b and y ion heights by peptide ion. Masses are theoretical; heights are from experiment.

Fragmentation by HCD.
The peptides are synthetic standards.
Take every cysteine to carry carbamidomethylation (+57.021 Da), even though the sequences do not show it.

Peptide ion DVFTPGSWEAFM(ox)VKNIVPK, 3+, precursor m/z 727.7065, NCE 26
147.113	18	y1
215.103	179	b2
244.166	218	y2
343.234	23	y3
362.171	163	b3
463.219	161	b4
646.358	7	y11^2
698.456	8	y6
739.397	32	y12^2
782.913	26	y13^2
811.424	52	y14^2
859.950	999	y15^2
910.474	248	y16^2
984.008	305	y17^2
1291.708	6	y11

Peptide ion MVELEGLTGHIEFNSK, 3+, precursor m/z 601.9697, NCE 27
147.113	59	y1
231.116	153	b2
234.145	29	y2
348.188	30	y3
360.159	79	b3
473.243	21	b4
495.256	15	y4
516.759	63	y9^2
601.812	999	y11^2
624.299	18	y5
666.333	205	y12^2
722.875	292	y13^2
737.383	25	y6
787.396	652	y14^2
829.398	28	b15^2
836.931	167	y15^2
874.442	29	y7
931.463	71	y8
1032.511	87	y9
1202.616	26	y11

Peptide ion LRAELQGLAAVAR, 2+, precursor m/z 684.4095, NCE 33
175.119	999	y1
246.156	125	y2
270.192	284	b2
341.230	53	b3
345.224	48	y3
384.722	93	b7^2
416.262	117	y4
441.264	203	b8^2
470.272	362	b4
476.782	255	b9^2
487.299	177	y5
512.301	154	b10^2
583.356	92	b5
600.383	43	y6
627.867	130	y12^2
657.404	547	y7
711.415	156	b6
768.436	350	b7
785.463	535	y8
881.520	208	b8
898.547	631	y9
952.557	275	b9
1023.595	597	b10
1027.589	270	y10
1098.627	960	y11
1122.663	277	b11
1193.700	468	b12

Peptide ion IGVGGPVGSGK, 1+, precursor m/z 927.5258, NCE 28
147.113	14	y1
171.113	9	b2
204.134	19	y2
291.166	72	y3
327.203	28	b4
348.188	447	y4
384.224	77	b5
447.256	26	y5
481.277	189	b6
544.309	868	y6
580.345	357	b7
601.330	519	y7
637.367	150	b8
658.352	999	y8
724.399	149	b9
757.420	320	y9
781.420	95	b10
814.442	322	y10

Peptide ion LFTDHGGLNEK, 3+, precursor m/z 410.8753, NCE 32
147.113	382	y1
261.160	70	b2
276.155	135	y2
377.696	999	y7^2
390.198	140	y3
435.209	306	y8^2
477.234	118	b4
485.733	614	y9^2
503.282	42	y4
559.267	511	y10^2
560.304	170	y5
617.325	811	y6
728.336	108	b7
754.384	260	y7
841.420	10	b8
869.411	167	y8
970.459	53	y9

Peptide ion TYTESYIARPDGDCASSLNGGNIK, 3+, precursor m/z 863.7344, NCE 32
147.113	194	y1
260.197	121	y2
265.118	592	b2
366.166	175	b3
374.240	90	y3
431.261	90	y4
488.283	286	y5
582.241	56	b5
602.326	200	y6
715.410	167	y7
752.838	85	y15^2
802.442	206	y8
830.889	138	y16^2
858.388	62	b7
866.408	466	y17^2
889.474	221	y9
922.950	407	y18^2
960.511	79	y10
1004.481	410	y19^2
1047.997	706	y20^2
1085.526	83	b9
1112.519	349	y21^2
1120.542	159	y11
1163.042	999	y22^2
1235.568	72	y12
1244.574	66	y23^2
1292.590	169	y13
1504.670	92	y15

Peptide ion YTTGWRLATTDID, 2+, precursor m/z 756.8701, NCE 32
134.045	63	y1
247.129	167	y2
265.118	224	b2
525.772	46	b9^2
624.815	59	y11^2
633.809	60	b11^2
765.368	91	b6
878.452	65	b7
904.473	38	y8
949.489	203	b8
1050.537	92	b9
1147.574	127	y10
1151.584	82	b10
1248.622	260	y11
1266.611	999	b11
1349.670	57	y12

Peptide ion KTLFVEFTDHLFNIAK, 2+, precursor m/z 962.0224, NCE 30
147.113	94	y1
218.150	373	y2
230.150	98	b2
331.234	100	y3
343.234	106	b3
445.277	435	y4
490.302	279	b4
589.371	528	b5
592.345	423	y5
609.811	227	b10^2
666.353	250	b11^2
705.429	217	y6
718.413	292	b6
739.888	265	b12^2
796.909	999	b13^2
842.488	571	y7
847.451	397	y14^2
853.451	603	b14^2
865.482	119	b7
888.970	393	b15^2
897.975	308	y15^2
957.515	112	y8
1058.563	556	y9
1081.556	437	b9
1205.631	773	y10
1218.615	111	b10
1331.699	393	b11
1334.674	991	y11
1433.742	449	y12
1478.768	84	b12
1580.811	356	y13
1592.811	90	b13

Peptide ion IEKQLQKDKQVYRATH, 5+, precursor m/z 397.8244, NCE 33
129.066	26	y2^2
156.077	999	y1
257.124	40	y2
324.167	57	y5^2
328.162	23	y3
334.854	16	y8^3
371.221	13	b9^3
371.229	13	b3
373.701	62	y6^2
437.730	44	y7^2
484.263	54	y4
496.276	35	y12^3
499.287	56	b4
501.284	22	b12^3
501.778	93	y8^2
559.291	80	y9^2
623.339	82	y10^2
647.326	121	y5
687.368	28	y11^2
746.394	126	y6
874.453	76	y7
1002.548	19	y8
1117.575	16	y9

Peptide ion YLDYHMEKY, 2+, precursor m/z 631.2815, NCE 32
182.081	350	y1
277.155	351	b2
310.176	451	y2
354.163	55	y5^2
392.182	529	b3
435.694	141	y6^2
439.219	143	y3
493.208	173	y7^2
540.745	75	b8^2
549.750	283	y8^2
570.259	387	y4
692.304	241	b5
707.318	539	y5
823.344	234	b6
870.381	423	y6
952.387	229	b7
985.408	999	y7
1080.482	105	b8
1098.492	465	y8

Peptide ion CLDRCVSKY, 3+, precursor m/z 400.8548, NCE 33
182.081	999	y1
199.108	73	y3^2
273.129	58	b4^2
274.122	70	b2
310.176	822	y2
353.144	77	b5^2
397.208	386	y3
406.708	176	y6^2
464.221	611	y7^2
496.277	83	y4
510.242	47	b8^2
520.763	323	y8^2
545.250	351	b4
656.307	41	y5
705.281	172	b5
804.349	95	b6
891.381	119	b7

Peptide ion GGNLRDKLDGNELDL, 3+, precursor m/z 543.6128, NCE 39
115.050	86	b2
132.102	999	y1
229.093	184	b3
247.129	519	y2
342.177	34	b4
371.204	19	b7^2
427.746	68	b8^2
485.259	103	b9^2
498.278	135	b5
513.770	78	b10^2
570.791	156	b11^2
613.305	311	b6
635.313	142	b12^2
691.855	23	b13^2
741.400	195	b7
749.368	20	b14^2
854.484	96	b8
969.511	149	b9
1026.533	60	b10
1140.576	38	b11
1269.618	19	b12